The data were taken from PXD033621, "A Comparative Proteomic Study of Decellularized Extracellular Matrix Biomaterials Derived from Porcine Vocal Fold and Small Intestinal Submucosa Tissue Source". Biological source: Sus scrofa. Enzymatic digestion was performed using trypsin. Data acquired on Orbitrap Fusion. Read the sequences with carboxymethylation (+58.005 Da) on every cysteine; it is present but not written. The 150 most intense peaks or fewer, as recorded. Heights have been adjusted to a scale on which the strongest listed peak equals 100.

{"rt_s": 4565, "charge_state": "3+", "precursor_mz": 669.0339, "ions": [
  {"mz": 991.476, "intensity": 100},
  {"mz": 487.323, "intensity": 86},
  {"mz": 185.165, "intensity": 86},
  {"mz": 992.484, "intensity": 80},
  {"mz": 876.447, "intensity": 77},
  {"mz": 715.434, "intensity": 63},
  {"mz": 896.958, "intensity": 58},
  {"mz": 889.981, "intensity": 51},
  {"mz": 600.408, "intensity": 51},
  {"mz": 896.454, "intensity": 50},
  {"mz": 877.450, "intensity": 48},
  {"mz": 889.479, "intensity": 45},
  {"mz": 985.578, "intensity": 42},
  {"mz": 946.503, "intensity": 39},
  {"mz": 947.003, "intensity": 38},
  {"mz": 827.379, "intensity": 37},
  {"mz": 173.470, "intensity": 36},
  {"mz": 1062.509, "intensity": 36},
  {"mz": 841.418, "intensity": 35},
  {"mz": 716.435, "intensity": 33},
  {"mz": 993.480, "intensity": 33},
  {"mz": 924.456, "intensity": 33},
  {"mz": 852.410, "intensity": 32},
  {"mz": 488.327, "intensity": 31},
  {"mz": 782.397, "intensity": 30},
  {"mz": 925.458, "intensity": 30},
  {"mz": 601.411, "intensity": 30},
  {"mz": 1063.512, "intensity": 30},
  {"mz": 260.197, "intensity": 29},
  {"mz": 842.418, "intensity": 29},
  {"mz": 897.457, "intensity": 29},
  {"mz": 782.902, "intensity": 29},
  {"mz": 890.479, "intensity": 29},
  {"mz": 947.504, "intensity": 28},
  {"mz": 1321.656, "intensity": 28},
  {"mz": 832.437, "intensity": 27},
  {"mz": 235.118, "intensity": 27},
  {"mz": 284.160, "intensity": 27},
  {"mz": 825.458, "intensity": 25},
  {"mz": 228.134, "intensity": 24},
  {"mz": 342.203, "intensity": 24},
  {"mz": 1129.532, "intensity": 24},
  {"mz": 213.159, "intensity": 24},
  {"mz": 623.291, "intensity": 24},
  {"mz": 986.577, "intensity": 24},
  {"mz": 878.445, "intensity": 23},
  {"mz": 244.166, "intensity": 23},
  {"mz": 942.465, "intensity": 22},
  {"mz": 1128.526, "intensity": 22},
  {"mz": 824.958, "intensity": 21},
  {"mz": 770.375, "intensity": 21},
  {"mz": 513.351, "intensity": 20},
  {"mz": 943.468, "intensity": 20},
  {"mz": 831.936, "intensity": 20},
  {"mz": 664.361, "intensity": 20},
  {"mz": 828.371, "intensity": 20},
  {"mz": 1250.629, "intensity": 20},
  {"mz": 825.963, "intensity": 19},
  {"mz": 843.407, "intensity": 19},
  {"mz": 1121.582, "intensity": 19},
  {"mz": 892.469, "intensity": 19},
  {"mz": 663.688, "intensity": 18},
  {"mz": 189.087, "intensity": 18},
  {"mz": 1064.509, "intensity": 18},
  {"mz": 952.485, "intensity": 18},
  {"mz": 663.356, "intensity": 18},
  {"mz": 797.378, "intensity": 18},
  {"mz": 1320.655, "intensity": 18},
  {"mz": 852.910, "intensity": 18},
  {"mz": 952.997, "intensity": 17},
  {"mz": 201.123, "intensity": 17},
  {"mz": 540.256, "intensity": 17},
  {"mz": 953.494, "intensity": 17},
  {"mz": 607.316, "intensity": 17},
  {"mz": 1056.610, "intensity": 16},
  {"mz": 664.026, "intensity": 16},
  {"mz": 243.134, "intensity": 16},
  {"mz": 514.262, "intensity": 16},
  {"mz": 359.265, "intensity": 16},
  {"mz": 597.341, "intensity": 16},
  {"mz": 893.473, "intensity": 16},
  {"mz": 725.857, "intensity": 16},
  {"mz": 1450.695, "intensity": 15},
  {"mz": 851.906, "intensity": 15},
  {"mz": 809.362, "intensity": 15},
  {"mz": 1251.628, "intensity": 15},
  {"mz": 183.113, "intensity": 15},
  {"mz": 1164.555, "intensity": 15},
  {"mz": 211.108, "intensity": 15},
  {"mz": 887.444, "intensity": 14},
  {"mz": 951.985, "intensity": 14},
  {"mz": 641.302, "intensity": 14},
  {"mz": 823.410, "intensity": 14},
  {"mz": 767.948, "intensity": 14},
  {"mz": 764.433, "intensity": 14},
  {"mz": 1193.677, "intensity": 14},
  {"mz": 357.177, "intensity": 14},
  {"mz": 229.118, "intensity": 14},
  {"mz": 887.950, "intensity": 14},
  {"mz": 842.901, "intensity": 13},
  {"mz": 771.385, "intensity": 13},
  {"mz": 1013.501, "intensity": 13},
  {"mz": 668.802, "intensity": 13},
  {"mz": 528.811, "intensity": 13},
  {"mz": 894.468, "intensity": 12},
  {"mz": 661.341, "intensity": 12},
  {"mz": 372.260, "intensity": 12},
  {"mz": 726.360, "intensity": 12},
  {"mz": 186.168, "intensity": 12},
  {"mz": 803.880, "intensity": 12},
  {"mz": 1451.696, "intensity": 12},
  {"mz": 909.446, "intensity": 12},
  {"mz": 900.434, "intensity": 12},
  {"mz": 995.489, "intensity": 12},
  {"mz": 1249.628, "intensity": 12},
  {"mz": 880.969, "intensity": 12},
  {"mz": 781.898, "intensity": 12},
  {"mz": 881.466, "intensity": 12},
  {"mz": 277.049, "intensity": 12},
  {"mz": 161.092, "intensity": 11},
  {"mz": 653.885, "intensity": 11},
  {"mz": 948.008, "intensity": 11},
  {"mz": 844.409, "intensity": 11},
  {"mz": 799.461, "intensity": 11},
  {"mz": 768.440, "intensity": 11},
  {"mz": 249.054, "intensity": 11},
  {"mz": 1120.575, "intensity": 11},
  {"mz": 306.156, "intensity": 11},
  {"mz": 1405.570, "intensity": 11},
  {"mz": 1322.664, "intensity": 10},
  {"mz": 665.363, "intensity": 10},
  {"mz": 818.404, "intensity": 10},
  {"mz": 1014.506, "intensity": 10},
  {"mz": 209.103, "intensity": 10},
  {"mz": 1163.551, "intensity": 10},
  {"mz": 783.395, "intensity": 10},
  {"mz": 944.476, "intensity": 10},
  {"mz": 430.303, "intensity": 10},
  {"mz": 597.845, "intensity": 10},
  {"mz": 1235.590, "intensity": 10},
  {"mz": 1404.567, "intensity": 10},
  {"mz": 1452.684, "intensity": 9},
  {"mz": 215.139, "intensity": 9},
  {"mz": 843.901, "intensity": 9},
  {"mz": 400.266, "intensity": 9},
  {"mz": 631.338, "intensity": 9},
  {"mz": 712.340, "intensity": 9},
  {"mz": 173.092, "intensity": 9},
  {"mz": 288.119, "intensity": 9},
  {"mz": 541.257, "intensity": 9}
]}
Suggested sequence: LNEDNLLHAPEFVIKPR - very high
Modifications: none | Molecular formula: C91H145N25O26 | Explained intensity: 19% | Bond coverage: 9 of 16 | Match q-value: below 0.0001 | Stretches of unproven order: D4-L6, P10-V13, K15-R17
Matched peaks:
y15^2 13C: 889.981
y15^2: 889.479
y8: 985.578
y16^2: 946.503
y16^2 13C: 947.003
y15^2 13C2: 890.479
y16^2 13C2: 947.504
y14^2 13C: 825.458
b2: 228.134
y8 13C: 986.577
y14^2: 824.958
y4: 513.351
prec-17^3 13C3: 664.361
y14^2 13C2: 825.963
prec-17^3 13C: 663.688
prec-17^3: 663.356
y9: 1056.610
prec-17^3 13C2: 664.026
y10^2: 597.341
b2-17: 211.108
y10: 1193.677
b3: 357.177
y9^2: 528.811
y15-17^2: 880.969
y15-17^2 13C: 881.466
y11^2: 653.885
y16^2 13C3: 948.008
y10^2 13C: 597.845
y3: 400.266
y16^3: 631.338
Likely also present: STIPHAYATADCDLGAVLK, 3+, precursor 668.66. Ions: b2 189.087, y2 260.197, y3 359.265, y4 430.303, y5 487.323, y6 600.408, b6 607.316, y7 715.434, b8 841.418, y8 876.447, b9 942.465, y9 991.476, b10 1013.501, y10 1062.509, b11 1128.526, y11 1163.551, b13 1404.567